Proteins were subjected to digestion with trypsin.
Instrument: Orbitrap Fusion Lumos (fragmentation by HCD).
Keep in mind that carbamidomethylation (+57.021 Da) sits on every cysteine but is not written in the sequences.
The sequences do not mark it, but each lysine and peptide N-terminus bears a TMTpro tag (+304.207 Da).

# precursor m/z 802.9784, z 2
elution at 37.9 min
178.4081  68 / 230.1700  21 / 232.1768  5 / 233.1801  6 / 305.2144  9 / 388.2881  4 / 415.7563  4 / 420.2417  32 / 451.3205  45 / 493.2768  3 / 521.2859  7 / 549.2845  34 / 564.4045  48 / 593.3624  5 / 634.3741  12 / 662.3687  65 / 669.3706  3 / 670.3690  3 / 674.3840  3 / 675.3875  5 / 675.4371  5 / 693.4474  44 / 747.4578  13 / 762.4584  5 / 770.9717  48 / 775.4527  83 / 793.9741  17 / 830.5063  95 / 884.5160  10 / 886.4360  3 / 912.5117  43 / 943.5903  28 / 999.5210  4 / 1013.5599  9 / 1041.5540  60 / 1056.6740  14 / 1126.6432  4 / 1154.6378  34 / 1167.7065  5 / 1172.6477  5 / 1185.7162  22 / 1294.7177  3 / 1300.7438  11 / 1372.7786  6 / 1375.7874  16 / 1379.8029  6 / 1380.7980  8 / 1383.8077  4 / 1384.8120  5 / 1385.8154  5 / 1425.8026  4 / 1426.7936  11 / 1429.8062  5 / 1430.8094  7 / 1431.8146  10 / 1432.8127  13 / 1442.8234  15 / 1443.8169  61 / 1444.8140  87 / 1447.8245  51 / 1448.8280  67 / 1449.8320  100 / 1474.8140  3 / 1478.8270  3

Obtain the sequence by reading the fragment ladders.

Converting the precursor at m/z 802.9784 (2+) to neutral mass gives 1603.942 Da.

Reading the y ions from the C-terminus, with water plus a proton (19.018) as the start:
y1 451.3205: +432.3027 = K(+304.21)
y2 564.4045: +113.0840 = L/I
y3 693.4474: +129.0429 = E
y4 830.5063: +137.0589 = H
y5 943.5903: +113.0840 = L/I
y6 1056.6740: +113.0837 = L/I
y7 1185.7162: +129.0422 = E
From the final y ion to the full peptide (MH+): 419.23 = D with the terminal +304.21

Here is the b series, read from the N-terminus and starting from a proton (1.007):
b1 420.2417: +419.2344 = D with the terminal +304.21
b2 549.2845: +129.0428 = E
b3 662.3687: +113.0842 = L/I
b4 775.4527: +113.0840 = L/I
b5 912.5117: +137.0590 = H
b6 1041.5540: +129.0423 = E
b7 1154.6378: +113.0838 = L/I
Difference between MH+ less water and the last b ion: 432.30 = K(+304.21)

It matches DELIHELK, which is 1603.943 Da by calculation. The steps do not tell L from I, so the letters chosen there are not shown by the ladders.

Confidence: 0.99
Explained peaks: whole tag at 305.21, y4^2 at 415.76, b1 at 420.24, y1 at 451.32, int ELIH at 493.28, b6^2 at 521.29, b2 at 549.28, y2 at 564.40, y7^2 at 593.36, a3 at 634.37, b3 at 662.37, y3-18 at 675.44, y3 at 693.45, a4 at 747.46, b4 at 775.45, p-18^2 at 793.97, y4 at 830.51, a5 at 884.52, b5 at 912.51, y5 at 943.59, a6 at 1013.56, b6 at 1041.55, y6 at 1056.67, a7 at 1126.64, b7 at 1154.64, y7-18 at 1167.71, y7 at 1185.72